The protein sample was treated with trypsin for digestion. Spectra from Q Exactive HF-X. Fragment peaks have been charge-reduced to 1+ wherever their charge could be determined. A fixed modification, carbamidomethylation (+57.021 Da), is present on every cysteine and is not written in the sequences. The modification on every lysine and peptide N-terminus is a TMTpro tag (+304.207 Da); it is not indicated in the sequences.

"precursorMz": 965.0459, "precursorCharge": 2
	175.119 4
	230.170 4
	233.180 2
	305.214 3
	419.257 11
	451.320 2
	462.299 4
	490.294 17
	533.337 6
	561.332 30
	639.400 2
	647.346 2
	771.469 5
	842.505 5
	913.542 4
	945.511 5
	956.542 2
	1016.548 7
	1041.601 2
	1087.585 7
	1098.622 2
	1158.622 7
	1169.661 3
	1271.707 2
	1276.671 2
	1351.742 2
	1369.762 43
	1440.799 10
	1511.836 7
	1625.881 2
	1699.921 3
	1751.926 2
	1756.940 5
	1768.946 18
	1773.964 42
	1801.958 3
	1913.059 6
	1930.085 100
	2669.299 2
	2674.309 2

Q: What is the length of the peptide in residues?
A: Length: 19 residues.

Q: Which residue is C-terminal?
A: Arginine, written R.

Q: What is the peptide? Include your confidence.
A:
#1 NAAPLAAAGGAISGAGVTR: confident

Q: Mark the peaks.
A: 175.119 (y1); 647.346 (y7); 945.511 (y11); 1016.548 (y12); 1087.585 (y13); 1158.622 (y14); 1271.707 (y15); 419.257 (b1); 490.294 (b2); 561.332 (b3); 771.469 (b5); 842.505 (b6); 913.542 (b7); 1041.601 (b9); 1098.622 (b10); 1169.661 (b11); 462.299 (a2); 533.337 (a3); 305.214 (cleaved tag)

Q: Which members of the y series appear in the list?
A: y1, y7, y11, y12, y13, y14 and y15.

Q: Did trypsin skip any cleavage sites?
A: Zero.

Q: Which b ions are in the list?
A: b1, b2, b3, b5, b6, b7, b9, b10 and b11.

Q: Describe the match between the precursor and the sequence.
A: Theoretical m/z = 965.0455, thus error = +0.4 ppm.